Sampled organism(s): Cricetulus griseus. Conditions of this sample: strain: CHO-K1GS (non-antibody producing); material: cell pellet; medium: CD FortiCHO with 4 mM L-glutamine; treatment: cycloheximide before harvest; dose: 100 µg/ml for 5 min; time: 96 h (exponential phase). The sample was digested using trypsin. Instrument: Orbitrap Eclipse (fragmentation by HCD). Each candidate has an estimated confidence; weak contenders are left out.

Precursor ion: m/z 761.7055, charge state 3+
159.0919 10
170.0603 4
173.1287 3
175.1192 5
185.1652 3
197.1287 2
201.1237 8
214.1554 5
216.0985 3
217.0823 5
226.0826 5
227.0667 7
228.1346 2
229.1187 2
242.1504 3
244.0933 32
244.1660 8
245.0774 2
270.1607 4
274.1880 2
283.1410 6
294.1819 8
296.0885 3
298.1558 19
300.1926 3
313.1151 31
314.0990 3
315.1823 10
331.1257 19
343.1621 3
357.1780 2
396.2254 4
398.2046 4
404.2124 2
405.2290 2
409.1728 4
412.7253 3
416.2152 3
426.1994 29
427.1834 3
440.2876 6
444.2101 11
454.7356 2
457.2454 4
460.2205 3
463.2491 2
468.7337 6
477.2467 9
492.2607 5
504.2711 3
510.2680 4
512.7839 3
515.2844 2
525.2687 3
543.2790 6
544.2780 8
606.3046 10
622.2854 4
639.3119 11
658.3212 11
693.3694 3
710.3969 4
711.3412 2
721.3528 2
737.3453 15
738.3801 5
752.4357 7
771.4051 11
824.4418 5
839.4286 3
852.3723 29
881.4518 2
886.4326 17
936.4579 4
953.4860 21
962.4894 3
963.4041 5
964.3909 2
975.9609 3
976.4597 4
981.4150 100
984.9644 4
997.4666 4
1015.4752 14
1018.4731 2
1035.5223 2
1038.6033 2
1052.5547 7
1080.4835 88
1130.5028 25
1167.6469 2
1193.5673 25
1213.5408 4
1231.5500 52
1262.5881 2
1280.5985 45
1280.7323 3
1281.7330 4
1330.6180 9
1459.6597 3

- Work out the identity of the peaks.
  159.09 = W immonium, 283.14 = int. PAN, 294.18 = y2, 298.16 = b2-NH3, 315.18 = b2, 343.16 = int. NEV, 357.18 = int. LNE, 396.23 = int. PANL, 404.21 = b7-NH3++, 412.73 = b7++, 457.25 = y3, 468.73 = b8-NH3++, 477.25 = b8++, 510.27 = int. PANLN, 544.28 = y4, 639.31 = int. PANLNE, 658.32 = y5, 693.37 = b6-NH3, 710.40 = b6, 771.41 = y6, 824.44 = b7, 886.43 = y7, 936.46 = b8-NH3, 953.49 = b8, 975.96 = y17-H2O++, 976.46 = y17-NH3++, 984.96 = y17++, 997.47 = y8-H2O, 1015.48 = y8, 1035.52 = b9-NH3, 1052.55 = b9, 1130.50 = y9, 1213.54 = y10-H2O, 1231.55 = y10, 1330.62 = y11, 1459.66 = y12

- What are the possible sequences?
  WKPANLNEVTDEDLNSYFK
Confidence in the match: almost certain
Likely also present: DQSLVEDMNSMVR, charge 2, m/z 762.35; its peaks: 175.12 = y1, 244.09 = b2, 274.19 = y2, 331.13 = b3, 405.23 = y3, 444.21 = b4, 492.26 = y4, 543.28 = b5, 606.30 = y5, 737.35 = y6, 852.37 = y7, 981.42 = y8, 1080.48 = y9, 1193.57 = y10, 1280.60 = y11